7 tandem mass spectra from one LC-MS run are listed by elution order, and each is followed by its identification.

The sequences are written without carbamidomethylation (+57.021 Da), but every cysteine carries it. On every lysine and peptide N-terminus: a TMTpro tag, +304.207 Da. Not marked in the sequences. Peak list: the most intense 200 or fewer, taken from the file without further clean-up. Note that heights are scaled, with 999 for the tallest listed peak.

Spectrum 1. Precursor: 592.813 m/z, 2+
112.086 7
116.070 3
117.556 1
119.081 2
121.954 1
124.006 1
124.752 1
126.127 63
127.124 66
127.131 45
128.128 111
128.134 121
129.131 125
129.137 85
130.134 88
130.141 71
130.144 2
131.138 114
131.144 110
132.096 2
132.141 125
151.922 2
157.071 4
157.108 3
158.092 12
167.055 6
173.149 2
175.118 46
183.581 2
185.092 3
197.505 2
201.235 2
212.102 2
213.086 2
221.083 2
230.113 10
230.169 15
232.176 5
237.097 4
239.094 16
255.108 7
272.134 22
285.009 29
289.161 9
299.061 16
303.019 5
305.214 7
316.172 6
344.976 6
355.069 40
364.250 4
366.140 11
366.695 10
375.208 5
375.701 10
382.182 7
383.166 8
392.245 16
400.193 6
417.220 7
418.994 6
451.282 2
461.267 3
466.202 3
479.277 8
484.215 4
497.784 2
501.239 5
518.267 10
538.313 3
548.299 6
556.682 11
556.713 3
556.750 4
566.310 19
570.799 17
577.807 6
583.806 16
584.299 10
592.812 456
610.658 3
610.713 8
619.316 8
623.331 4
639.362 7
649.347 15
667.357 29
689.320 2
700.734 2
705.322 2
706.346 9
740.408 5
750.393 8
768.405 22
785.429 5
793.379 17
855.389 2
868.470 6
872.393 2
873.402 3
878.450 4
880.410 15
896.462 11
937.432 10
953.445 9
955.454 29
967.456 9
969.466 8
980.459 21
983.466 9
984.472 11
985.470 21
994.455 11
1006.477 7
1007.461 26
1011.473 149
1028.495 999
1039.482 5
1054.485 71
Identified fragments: 175.12 (y1); 289.16 (y2); 417.22 (y3); 518.27 (y4); 619.32 (y5); 706.35 (y6); 793.38 (y7); 392.25 (b1); 479.28 (b2); 566.31 (b3); 667.36 (b4); 768.41 (b5); 896.46 (b6); 157.11 (y1-H2O); 158.09 (y1-NH3); 272.13 (y2-NH3); 400.19 (y3-NH3); 501.24 (y4-NH3); 689.32 (y6-NH3); 461.27 (b2-H2O); 548.30 (b3-H2O); 649.35 (b4-H2O); 750.39 (b5-H2O); 878.45 (b6-H2O); 364.25 (a1); 451.28 (a2); 538.31 (a3); 639.36 (a4); 740.41 (a5); 868.47 (a6); 583.81 (p-H2O^2); 584.30 (p-NH3^2); 592.81 (p^2); 112.09 (imm. R-NH3); 305.21 (tag ion); 126.13 (reporter); 127.12 (reporter); 127.13 (reporter); 128.13 (reporter); 128.13 (reporter); 129.13 (reporter); 129.14 (reporter); 130.13 (reporter); 130.14 (reporter); 130.14 (reporter); 131.14 (reporter); 131.14 (reporter); 132.14 (reporter)
Rank 1: SSSTTQNR (0.90)
Monoisotopic mass: 1183.6118 Da; Neutral mass: 1183.611 Da

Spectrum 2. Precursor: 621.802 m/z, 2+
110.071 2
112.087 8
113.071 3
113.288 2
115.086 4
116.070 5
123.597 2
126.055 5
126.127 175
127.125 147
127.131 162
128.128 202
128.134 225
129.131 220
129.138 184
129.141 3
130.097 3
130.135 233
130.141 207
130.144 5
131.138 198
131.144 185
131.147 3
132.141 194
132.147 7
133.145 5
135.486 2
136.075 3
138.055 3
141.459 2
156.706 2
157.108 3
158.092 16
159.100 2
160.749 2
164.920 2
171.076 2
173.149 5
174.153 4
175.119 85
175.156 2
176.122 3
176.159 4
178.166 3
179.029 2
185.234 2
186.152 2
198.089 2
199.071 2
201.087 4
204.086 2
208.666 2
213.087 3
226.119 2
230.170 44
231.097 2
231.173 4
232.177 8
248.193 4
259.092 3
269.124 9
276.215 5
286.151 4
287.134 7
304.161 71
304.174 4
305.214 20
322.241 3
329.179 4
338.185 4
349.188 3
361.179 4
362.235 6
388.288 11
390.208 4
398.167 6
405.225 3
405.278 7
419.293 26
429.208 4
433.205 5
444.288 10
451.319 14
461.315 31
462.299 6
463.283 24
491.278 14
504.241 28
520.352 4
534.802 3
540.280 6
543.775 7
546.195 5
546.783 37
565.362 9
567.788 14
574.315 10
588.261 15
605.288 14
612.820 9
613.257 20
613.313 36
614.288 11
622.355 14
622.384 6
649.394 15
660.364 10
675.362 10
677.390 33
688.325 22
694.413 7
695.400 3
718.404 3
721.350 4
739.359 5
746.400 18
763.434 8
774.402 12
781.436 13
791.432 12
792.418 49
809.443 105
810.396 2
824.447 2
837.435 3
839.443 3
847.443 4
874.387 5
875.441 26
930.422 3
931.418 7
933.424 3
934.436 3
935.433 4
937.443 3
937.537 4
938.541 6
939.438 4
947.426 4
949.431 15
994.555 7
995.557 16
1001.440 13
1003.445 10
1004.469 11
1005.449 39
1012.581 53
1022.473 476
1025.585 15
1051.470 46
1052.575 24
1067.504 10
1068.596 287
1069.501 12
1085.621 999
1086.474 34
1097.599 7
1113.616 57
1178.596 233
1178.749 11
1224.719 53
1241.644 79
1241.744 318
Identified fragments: 175.12 (y1); 304.16 (y2); 433.21 (y3); 504.24 (y4); 605.29 (y5); 362.24 (b1); 491.28 (b2); 739.36 (b4); 810.40 (b5); 939.44 (b6); 157.11 (y1-H2O); 158.09 (y1-NH3); 286.15 (y2-H2O); 287.13 (y2-NH3); 588.26 (y5-NH3); 688.33 (y6-CH4SO); 574.32 (b3-CH4SO); 675.36 (b4-CH4SO); 721.35 (b4-H2O); 746.40 (b5-CH4SO); 875.44 (b6-CH4SO); 463.28 (a2); 112.09 (imm. R-NH3); 305.21 (tag ion); 126.13 (reporter); 127.13 (reporter); 127.13 (reporter); 128.13 (reporter); 128.13 (reporter); 129.13 (reporter); 129.14 (reporter); 129.14 (reporter); 130.14 (reporter); 130.14 (reporter); 130.14 (reporter); 131.14 (reporter); 131.14 (reporter); 131.15 (reporter); 132.14 (reporter); 132.15 (reporter); 133.15 (reporter); 176.12 (y1 M+1)
Rank 1: GEM(+15.99)TAEER (0.90)
Monoisotopic mass: 1241.5883 Da; Neutral mass: 1241.589 Da

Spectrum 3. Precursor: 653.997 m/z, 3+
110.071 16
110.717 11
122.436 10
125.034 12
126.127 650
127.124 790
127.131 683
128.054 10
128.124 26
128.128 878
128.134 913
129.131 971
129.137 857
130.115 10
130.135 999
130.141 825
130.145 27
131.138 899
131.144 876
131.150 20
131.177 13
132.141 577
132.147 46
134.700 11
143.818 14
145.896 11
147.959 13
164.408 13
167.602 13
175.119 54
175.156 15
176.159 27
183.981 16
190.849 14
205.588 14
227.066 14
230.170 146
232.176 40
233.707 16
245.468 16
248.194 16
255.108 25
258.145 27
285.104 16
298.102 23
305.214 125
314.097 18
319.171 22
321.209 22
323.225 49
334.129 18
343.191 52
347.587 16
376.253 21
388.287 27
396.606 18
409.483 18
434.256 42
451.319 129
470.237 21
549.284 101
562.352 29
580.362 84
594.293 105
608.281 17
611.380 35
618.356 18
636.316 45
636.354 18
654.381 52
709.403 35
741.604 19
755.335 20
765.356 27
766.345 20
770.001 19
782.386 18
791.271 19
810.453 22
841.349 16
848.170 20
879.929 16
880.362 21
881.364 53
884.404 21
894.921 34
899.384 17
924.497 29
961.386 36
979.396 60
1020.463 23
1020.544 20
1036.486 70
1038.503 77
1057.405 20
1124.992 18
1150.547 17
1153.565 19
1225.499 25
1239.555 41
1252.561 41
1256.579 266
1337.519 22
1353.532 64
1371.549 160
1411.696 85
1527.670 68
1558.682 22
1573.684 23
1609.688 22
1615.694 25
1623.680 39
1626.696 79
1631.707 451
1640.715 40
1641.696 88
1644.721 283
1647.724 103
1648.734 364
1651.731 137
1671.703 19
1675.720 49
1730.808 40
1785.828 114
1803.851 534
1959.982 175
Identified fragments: 451.32 (y1); 580.36 (y2); 709.40 (y3); 810.45 (y4); 924.50 (y5); 1411.70 (y9); 434.26 (b1); 549.28 (b2); 636.32 (b3); 765.36 (b4); 1036.49 (b6); 755.34 (b10^2); 562.35 (y2-H2O); 1959.98 (p); 305.21 (tag ion); 126.13 (reporter); 127.12 (reporter); 127.13 (reporter); 128.12 (reporter); 128.13 (reporter); 128.13 (reporter); 129.13 (reporter); 129.14 (reporter); 130.14 (reporter); 130.14 (reporter); 130.15 (reporter); 131.14 (reporter); 131.14 (reporter); 131.15 (reporter); 132.14 (reporter); 132.15 (reporter)
Rank 1: EDSERDNTEEK (0.90)
Monoisotopic mass: 1958.9678 Da; Neutral mass: 1958.969 Da

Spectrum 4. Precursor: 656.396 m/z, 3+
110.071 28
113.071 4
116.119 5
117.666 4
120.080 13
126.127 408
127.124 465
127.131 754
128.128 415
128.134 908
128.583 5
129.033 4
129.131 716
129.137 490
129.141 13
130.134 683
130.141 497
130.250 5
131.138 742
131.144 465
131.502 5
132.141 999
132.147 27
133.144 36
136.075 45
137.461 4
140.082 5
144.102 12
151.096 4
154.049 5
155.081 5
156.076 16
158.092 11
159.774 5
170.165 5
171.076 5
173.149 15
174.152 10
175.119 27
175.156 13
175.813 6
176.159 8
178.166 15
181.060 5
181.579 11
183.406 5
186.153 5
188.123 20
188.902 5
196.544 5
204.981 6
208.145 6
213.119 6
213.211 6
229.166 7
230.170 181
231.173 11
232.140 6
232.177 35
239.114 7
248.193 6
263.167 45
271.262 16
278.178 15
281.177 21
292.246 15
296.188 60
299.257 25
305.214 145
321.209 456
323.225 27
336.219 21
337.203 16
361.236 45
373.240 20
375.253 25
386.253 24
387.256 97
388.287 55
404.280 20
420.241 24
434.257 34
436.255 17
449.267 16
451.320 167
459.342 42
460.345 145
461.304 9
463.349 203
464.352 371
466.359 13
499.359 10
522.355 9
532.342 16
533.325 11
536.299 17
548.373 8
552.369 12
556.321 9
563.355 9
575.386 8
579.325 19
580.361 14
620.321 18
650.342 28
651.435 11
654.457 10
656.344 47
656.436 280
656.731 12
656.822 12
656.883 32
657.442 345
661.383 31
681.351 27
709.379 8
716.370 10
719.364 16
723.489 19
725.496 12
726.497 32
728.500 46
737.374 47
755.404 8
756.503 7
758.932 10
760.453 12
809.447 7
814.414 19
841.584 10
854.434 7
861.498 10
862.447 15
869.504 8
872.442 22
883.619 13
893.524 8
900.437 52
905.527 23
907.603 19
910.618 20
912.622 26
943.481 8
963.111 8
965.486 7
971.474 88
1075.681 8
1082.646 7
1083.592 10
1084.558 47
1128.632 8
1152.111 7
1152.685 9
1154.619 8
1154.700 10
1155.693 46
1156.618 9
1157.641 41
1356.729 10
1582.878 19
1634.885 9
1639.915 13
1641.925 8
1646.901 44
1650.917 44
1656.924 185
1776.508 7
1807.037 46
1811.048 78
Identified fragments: 451.32 (y1); 883.62 (y2); 449.27 (b2); 536.30 (b3); 650.34 (b4); 737.37 (b5); 900.44 (b6); 971.47 (b7); 1084.56 (b8); 758.93 (b9^2); 719.36 (b5-H2O); 709.38 (a5); 872.44 (a6); 943.48 (a7); 136.08 (imm. Y); 305.21 (tag ion); 126.13 (reporter); 127.12 (reporter); 127.13 (reporter); 128.13 (reporter); 128.13 (reporter); 129.13 (reporter); 129.14 (reporter); 129.14 (reporter); 130.13 (reporter); 130.14 (reporter); 131.14 (reporter); 131.14 (reporter); 132.14 (reporter); 132.15 (reporter); 133.14 (reporter)
Rank 1: GSSNSYAIKK (0.90)
Monoisotopic mass: 1966.1669 Da; Neutral mass: 1966.166 Da

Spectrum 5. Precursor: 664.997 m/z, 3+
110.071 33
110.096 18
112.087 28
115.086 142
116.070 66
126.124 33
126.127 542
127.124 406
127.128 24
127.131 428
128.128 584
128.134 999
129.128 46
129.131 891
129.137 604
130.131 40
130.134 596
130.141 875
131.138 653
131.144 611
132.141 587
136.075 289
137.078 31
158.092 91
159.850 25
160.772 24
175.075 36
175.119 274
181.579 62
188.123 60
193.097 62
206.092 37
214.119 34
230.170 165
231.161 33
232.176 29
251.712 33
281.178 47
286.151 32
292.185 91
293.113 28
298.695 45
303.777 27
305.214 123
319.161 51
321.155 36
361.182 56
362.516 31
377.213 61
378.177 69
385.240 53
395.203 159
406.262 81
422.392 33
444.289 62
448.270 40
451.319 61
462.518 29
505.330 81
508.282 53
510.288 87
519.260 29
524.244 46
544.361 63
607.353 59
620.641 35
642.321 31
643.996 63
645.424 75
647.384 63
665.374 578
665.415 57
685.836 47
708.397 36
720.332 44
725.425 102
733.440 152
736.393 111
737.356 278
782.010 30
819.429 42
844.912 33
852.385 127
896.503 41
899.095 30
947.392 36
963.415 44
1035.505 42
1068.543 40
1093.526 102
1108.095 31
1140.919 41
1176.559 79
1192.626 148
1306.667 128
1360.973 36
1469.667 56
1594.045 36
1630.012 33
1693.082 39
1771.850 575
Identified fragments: 175.12 (y1); 395.20 (y3); 524.24 (y4); 737.36 (y6); 852.39 (y7); 1093.53 (y9); 231.16 (b1^2); 377.21 (b3^2); 685.84 (b8^2); 158.09 (y1-NH3); 321.16 (y2-NH3); 378.18 (y3-NH3); 720.33 (y6-NH3); 963.42 (y8-NH3); 1176.56 (y10-CH4SO); 607.35 (b2-NH3); 736.39 (b3-NH3); 1192.63 (b7-CH4SO); 1306.67 (b8-CH4SO); 725.43 (a3); 112.09 (imm. R-NH3); 136.08 (imm. Y); 305.21 (tag ion); 126.12 (reporter); 126.13 (reporter); 127.12 (reporter); 127.13 (reporter); 127.13 (reporter); 128.13 (reporter); 128.13 (reporter); 129.13 (reporter); 129.13 (reporter); 129.14 (reporter); 130.13 (reporter); 130.13 (reporter); 130.14 (reporter); 131.14 (reporter); 131.14 (reporter); 132.14 (reporter); 137.08 (imm. Y M+1)
Rank 1: RYEM(+15.99)LQDNVEGYR (0.99)
Monoisotopic mass: 1991.9696 Da; Neutral mass: 1991.969 Da

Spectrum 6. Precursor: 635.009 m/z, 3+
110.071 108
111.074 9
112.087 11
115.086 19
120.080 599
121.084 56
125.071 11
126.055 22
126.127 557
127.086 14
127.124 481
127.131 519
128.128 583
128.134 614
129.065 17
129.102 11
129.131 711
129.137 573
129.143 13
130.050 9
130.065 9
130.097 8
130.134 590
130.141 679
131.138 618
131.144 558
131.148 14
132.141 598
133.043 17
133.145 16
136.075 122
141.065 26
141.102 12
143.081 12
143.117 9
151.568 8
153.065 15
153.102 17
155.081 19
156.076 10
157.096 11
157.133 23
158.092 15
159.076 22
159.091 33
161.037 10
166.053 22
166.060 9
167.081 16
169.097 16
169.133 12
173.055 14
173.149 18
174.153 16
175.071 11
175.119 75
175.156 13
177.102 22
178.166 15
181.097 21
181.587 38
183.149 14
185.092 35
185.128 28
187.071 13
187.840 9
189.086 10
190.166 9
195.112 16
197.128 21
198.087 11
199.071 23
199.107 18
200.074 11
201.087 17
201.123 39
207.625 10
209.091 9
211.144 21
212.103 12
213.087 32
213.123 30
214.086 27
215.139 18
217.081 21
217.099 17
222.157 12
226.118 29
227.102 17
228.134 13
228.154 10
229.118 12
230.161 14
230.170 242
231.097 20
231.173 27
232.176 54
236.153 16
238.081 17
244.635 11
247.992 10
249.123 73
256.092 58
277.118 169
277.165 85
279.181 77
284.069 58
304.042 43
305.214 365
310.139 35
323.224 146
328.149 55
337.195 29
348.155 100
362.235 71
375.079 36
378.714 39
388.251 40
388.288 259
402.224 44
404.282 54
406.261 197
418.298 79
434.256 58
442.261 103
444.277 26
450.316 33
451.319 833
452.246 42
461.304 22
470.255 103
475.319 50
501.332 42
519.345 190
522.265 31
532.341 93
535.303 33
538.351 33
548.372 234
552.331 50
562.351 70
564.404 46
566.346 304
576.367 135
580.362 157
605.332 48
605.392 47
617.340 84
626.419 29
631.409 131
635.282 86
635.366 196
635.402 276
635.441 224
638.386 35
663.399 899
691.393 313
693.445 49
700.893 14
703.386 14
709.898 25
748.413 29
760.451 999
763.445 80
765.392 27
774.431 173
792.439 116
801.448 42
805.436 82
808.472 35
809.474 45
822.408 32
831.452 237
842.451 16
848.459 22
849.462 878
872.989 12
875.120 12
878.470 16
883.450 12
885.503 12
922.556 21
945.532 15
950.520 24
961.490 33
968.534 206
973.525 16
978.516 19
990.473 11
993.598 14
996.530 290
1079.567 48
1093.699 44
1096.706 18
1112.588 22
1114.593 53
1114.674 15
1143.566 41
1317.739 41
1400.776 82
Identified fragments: 451.32 (y1); 566.35 (y2); 663.40 (y3); 760.45 (y4); 406.26 (b1); 519.35 (b2); 576.37 (b3); 691.39 (b4); 792.44 (b5); 849.46 (b6); 996.53 (b7); 1143.57 (b8); 501.33 (b2-H2O); 774.43 (b5-H2O); 831.45 (b6-H2O); 978.52 (b7-H2O); 1079.57 (b8-CH4SO); 548.37 (a3); 968.53 (a7); 141.07 (int TG-H2O); 159.08 (int TG); 173.06 (int GD); 185.09 (int PD-CO); 189.09 (int DT-CO); 195.11 (int PP); 199.07 (int DT-H2O); 213.09 (int PD); 217.08 (int DT); 310.14 (int PPD); 120.08 (imm. F); 305.21 (tag ion); 126.13 (reporter); 127.12 (reporter); 127.13 (reporter); 128.13 (reporter); 128.13 (reporter); 129.13 (reporter); 129.14 (reporter); 129.14 (reporter); 130.13 (reporter); 130.14 (reporter); 131.14 (reporter); 131.14 (reporter); 131.15 (reporter); 132.14 (reporter); 133.15 (reporter); 121.08 (imm. F M+1)
Rank 1: TLGDTGFM(+15.99)PPDK (0.99)
Monoisotopic mass: 1902.0054 Da; Neutral mass: 1902.005 Da

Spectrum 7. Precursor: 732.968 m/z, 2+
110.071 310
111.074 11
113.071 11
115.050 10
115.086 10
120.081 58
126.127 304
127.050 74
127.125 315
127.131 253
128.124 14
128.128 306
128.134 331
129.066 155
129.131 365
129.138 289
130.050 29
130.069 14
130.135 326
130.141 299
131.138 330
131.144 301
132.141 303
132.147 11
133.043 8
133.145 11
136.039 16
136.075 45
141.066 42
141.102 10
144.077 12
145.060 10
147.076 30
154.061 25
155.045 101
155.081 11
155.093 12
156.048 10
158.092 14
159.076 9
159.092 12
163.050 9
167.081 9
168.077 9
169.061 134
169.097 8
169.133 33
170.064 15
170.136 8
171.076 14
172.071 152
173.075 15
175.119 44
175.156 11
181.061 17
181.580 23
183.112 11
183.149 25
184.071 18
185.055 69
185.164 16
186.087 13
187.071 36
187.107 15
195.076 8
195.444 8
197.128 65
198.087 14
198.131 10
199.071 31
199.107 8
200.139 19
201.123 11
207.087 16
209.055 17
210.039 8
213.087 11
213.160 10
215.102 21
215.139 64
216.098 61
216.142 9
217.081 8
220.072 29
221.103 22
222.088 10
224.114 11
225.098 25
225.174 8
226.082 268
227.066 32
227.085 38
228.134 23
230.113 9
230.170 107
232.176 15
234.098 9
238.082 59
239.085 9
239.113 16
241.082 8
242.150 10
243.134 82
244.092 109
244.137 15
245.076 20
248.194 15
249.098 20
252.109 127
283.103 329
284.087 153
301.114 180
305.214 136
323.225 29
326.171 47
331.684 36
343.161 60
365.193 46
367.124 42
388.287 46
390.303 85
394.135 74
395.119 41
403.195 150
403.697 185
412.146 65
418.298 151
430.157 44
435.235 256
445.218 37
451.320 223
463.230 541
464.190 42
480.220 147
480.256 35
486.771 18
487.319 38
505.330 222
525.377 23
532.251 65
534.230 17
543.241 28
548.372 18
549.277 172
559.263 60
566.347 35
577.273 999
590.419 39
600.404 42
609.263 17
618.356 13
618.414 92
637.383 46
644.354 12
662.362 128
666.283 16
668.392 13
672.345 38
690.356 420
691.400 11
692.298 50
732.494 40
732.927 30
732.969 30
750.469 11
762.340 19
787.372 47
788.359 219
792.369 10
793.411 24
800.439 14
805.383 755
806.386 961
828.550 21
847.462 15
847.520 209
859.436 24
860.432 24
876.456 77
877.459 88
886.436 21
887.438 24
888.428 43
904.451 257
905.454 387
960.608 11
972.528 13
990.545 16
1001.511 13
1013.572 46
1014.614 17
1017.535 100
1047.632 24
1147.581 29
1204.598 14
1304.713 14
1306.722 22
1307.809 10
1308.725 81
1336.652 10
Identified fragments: 451.32 (y1); 566.35 (y2); 637.38 (y3); 750.47 (y4); 847.52 (y5); 960.61 (y6); 1047.63 (y7); 418.30 (b1); 505.33 (b2); 618.41 (b3); 828.55 (b5); 1014.61 (b7); 487.32 (b2-H2O); 600.40 (b3-H2O); 390.30 (a1); 590.42 (a3); 732.97 (p^2); 305.21 (tag ion); 126.13 (reporter); 127.13 (reporter); 127.13 (reporter); 128.12 (reporter); 128.13 (reporter); 128.13 (reporter); 129.13 (reporter); 129.14 (reporter); 130.14 (reporter); 130.14 (reporter); 131.14 (reporter); 131.14 (reporter); 132.14 (reporter); 132.15 (reporter); 133.15 (reporter)
Rank 1: ISIPLADK (0.90)
Monoisotopic mass: 1463.9209 Da; Neutral mass: 1463.921 Da

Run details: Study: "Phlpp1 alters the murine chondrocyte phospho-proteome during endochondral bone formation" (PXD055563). This sample is of Mus musculus origin. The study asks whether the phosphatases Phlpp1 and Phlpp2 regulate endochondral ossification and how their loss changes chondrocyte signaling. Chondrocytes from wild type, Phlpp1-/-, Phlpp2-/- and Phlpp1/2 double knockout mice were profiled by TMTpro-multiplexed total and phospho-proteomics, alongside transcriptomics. Conditions of this sample: material: chondrocytes; extract: total protein (unenriched); fraction: 04. Enzymatic digestion was performed using trypsin. Measurements were performed with Orbitrap Fusion Lumos as the instrument.